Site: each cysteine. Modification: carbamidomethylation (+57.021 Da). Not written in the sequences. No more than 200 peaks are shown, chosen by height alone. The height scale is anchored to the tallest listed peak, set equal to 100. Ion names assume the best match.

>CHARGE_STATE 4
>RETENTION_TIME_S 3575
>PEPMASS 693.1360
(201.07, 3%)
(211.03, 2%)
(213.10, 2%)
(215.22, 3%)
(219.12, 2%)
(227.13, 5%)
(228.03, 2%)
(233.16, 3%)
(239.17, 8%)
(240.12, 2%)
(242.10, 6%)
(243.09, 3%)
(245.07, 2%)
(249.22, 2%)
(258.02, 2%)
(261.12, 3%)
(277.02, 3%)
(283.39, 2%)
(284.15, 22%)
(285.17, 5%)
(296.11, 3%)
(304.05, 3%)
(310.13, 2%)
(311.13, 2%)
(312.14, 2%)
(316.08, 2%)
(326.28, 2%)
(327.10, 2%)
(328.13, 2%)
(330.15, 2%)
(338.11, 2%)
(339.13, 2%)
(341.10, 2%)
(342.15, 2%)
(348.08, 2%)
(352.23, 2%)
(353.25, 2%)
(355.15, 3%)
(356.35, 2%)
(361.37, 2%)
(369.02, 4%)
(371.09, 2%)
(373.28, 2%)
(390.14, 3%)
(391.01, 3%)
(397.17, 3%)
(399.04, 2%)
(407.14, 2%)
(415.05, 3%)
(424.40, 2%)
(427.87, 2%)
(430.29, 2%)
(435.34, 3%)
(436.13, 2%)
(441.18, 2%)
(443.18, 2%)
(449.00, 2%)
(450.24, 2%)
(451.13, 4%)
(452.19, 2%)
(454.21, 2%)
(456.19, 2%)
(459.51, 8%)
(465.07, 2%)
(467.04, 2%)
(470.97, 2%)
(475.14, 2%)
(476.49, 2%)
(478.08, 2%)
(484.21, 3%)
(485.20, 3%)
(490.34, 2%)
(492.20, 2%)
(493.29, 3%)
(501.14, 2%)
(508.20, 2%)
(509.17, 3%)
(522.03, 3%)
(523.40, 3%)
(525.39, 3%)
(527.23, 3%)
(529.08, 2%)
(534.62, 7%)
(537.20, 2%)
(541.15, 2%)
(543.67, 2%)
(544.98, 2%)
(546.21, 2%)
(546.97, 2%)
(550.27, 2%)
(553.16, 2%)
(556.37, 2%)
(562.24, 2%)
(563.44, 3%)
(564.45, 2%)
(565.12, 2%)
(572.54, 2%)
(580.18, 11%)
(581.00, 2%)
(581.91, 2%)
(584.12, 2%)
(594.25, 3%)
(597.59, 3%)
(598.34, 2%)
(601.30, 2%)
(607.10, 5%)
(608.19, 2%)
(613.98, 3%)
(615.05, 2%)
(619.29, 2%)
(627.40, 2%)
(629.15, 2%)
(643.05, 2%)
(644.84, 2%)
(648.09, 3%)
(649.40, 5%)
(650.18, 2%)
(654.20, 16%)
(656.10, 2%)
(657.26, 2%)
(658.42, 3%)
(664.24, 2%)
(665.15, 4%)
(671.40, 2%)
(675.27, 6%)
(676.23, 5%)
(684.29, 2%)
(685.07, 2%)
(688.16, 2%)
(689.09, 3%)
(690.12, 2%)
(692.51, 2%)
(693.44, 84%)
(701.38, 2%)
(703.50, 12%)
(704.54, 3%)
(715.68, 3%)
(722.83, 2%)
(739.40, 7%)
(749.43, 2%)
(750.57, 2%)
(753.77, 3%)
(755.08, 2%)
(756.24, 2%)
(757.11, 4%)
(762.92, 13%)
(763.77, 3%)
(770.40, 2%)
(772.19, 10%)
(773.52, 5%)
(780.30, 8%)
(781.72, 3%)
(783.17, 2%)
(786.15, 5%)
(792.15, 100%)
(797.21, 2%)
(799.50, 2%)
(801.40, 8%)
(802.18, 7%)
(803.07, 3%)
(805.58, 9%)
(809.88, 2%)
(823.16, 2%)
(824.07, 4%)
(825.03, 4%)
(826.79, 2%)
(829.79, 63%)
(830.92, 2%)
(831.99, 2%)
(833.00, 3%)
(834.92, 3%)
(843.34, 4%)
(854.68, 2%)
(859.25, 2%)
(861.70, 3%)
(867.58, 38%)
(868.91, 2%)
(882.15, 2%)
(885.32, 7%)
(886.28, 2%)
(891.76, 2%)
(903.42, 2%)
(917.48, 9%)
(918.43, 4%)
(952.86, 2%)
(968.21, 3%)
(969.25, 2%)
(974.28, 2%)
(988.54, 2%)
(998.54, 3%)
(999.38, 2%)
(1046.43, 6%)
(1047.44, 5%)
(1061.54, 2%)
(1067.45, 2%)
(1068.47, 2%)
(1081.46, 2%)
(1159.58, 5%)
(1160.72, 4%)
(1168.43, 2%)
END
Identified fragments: 792.15 (y19 3+), 829.79 (y20 3+), 867.58 (y21 3+), 284.15 (b3), 654.20 (y9 2+), 762.92 (y18 3+), 703.50 (y10 2+), 580.18 (y8 2+), 805.58 (b21-H2O 3+ or b15 2+), 917.48 (y6), 459.51 (y6 2+), 1046.43 (y7), 649.40 (y4), 1047.44 (y7 13C), 1159.58 (y8), 918.43 (y6 13C), 451.13 (y3), 484.21 (b5), 397.17 (b4)
Possible peptides:
1. GLLISAIRDNDPVVFLEHMK[Butyryl]LYR, probability 0.75
Neutral mass: 2768.515 Da

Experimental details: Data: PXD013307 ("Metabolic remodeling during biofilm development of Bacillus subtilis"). The sample is from Bacillus subtilis subsp. subtilis NCIB 3610 = ATCC 6051 = DSM 10. The sample: strain: NCIB 3610; material: pellicle biofilm cells; time: 28 h. The digestion used trypsin. Fragmentation was carried out by HCD. Expect fragment mass errors of up to 0.5 m/z.